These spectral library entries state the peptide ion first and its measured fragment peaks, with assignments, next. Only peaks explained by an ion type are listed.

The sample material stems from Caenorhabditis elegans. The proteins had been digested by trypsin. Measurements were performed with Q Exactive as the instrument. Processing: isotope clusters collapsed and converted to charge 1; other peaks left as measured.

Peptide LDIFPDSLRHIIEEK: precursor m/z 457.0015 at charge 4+
<peaks>
'147.113' '5' = y1+
'201.123' '51' = a2+
'229.118' '15' = b2+
'258.144' '6' = y2-H2O+
'276.155' '2' = y2+
'387.189' '5' = y3-H2O+
'518.280' '3' = y4+
'1124.645' '10' = y9+
'1239.671' '7' = y10+
'1336.720' '100' = y11+
'1483.790' '20' = y12+
</peaks>
Est. probability: 0.99